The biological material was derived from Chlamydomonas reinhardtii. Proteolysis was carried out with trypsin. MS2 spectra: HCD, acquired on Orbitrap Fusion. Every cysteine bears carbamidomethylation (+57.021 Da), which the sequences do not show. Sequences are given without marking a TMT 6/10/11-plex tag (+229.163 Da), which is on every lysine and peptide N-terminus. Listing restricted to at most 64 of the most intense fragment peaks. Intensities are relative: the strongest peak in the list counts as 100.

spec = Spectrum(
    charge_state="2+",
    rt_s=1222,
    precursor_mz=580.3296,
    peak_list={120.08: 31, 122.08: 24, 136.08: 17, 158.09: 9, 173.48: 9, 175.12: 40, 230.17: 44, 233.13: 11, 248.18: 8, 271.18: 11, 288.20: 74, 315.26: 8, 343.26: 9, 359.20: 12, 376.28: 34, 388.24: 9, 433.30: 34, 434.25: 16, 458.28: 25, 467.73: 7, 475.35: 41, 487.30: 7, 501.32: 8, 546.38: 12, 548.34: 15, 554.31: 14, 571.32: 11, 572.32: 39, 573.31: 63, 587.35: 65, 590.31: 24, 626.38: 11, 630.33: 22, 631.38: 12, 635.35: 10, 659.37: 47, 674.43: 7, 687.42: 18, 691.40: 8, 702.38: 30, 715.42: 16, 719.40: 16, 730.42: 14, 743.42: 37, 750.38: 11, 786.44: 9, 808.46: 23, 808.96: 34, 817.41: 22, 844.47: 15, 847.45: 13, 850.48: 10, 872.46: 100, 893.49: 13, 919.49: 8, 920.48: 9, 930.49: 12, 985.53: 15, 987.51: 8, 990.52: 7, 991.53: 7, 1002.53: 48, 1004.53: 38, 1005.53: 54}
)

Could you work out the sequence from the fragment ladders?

With m/z 580.3296 and charge 2+, the precursor has a neutral mass of 1158.645 Da.

y series, read from the C-terminus, starting from water plus a proton (19.018):
y1 175.12: +156.10 = R
y2 288.20: +113.08 = L/I
y ion 587.35: +299.15 = a gap, perhaps L/I + W
y ion 702.38: +115.03 = D
y ion 817.41: +115.03 = D
Difference between MH+ and the last y ion: 342.24 = L/I with the terminal +229.16

b ions, from the N-terminus, starting at a proton (1.007):
b1 343.26: +342.25 = L/I with the terminal +229.16
b2 458.28: +115.02 = D
b3 573.31: +115.03 = D
b4 630.33: +57.02 = G
b5 743.42: +113.09 = L/I
b6 872.46: +129.04 = E
Step from the final b ion to the whole peptide (MH+ - H2O): 269.18 = a gap, perhaps L/I + R

For the matched peptide, IDDGLELR, the calculated mass is 1158.645 Da. The steps do not tell L from I, so the letters chosen there are not shown by the ladders.

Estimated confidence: 0.99
Ion assignments: 158.09 -> y1-17, 175.12 -> y1, 230.17 -> cleaved tag, 271.18 -> y2-17, 288.20 -> y2, 315.26 -> a1, 343.26 -> b1, 458.28 -> b2, 571.32 -> precursor-18^2, 573.31 -> b3, 587.35 -> y5, 630.33 -> b4, 702.38 -> y6, 715.42 -> a5, 743.42 -> b5, 817.41 -> y7, 844.47 -> a6, 872.46 -> b6